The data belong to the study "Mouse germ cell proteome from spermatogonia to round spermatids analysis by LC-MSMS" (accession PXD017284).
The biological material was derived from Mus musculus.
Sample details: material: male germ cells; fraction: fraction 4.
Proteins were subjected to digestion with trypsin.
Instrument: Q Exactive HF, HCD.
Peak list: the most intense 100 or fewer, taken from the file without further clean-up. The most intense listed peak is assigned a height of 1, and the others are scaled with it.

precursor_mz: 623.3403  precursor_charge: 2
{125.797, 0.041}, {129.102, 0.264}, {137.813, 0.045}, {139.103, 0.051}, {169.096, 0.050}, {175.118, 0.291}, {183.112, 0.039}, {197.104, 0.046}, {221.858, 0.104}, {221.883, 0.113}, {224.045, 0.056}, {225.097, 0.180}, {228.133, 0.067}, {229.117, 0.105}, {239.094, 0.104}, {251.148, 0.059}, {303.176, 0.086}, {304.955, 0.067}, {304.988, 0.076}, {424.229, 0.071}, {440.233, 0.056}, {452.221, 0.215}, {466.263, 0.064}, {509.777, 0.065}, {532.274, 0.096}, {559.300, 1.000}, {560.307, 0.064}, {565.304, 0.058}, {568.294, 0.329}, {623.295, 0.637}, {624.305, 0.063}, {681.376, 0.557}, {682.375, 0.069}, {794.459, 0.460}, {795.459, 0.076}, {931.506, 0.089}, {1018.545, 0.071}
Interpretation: LNSHLIQHQR (very strong, 99%)
Modifications: none; Formula: C53H88N20O15; Theoretical neutral mass: 1244.6738 Da; Error: -6.2 ppm; Matched intensity: 49%; Bonds covered: 8 of 9; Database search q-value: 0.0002; Taxon: Mus musculus; Precursor neutral mass: 1244.666 Da; Stretches of unproven order: L1-N2
Marked peaks:
| m/z | ion |
|---|---|
| 175.118 | y1 +R |
| 303.176 | y2 +Q |
| 440.233 | y3 +H |
| 568.294 | y4 +Q |
| 681.376 | y5 +I |
| 794.459 | y6 +L |
| 931.506 | y7 +H |
| 466.263 | y7^2 |
| 1018.545 | y8 +S |
| 509.777 | y8^2 |
| 228.133 | b2 +LN |
| 452.221 | b4 +SH |
| 565.304 | b5 +L |
| 424.229 | a4 |
| 197.104 | internal SH-28 |
| 225.097 | internal SH |
| 251.148 | internal HL |
| 682.375 | y5 M+1 |
| 795.459 | y6 M+1 |